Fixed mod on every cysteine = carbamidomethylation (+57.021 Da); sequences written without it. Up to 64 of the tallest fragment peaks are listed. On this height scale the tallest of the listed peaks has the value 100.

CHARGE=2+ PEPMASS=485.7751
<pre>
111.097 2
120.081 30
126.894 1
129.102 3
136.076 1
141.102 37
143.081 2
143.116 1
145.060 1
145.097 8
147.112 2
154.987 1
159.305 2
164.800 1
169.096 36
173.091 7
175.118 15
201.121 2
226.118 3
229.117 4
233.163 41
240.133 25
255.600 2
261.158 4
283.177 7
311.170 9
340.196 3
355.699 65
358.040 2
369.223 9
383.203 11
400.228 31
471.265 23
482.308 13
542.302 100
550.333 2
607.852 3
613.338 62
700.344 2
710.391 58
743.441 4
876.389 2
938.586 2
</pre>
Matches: {"FIPAAAPQR": "99%"}
Calculated mass: 969.5396 Da; Error: -4.1 ppm; Share of listed intensity explained: 86%; Cleavages seen: 6 of 8; Protein match: Esterase OVCA2 (OVCA2, Q8WZ82); Precursor neutral mass: 969.536 Da
Explained peaks:
<pre>
111.097 2 "none"
120.081 30 "imm(F)"
126.894 1 "none"
129.102 3 "none"
136.076 1 "none"
141.102 37 "internal-PA-CO"
143.081 2 "internal-AA"
143.116 1 "none"
145.060 1 "none"
145.097 8 "none"
147.112 2 "none"
154.987 1 "none"
159.305 2 "none"
164.800 1 "none"
169.096 36 "internal-PA"
173.091 7 "none"
175.118 15 "y1+"
201.121 2 "none"
226.118 3 "internal-PQ"
229.117 4 "none"
233.163 41 "a2+"
240.133 25 "internal-PAA"
255.600 2 "none"
261.158 4 "b2+"
283.177 7 "none"
311.170 9 "internal-PAAA"
340.196 3 "b3-H2O+"
355.699 65 "y7++"
358.040 2 "none"
369.223 9 "none"
383.203 11 "y3-NH3+"
400.228 31 "y3+"
471.265 23 "y4+"
482.308 13 "none"
542.302 100 "y5+"
550.333 2 "none"
607.852 3 "none"
613.338 62 "y6+"
700.344 2 "none"
710.391 58 "y7+"
743.441 4 "none"
876.389 2 "none"
938.586 2 "none"
</pre>

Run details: The material is from Homo sapiens. Fragmentation = HCD.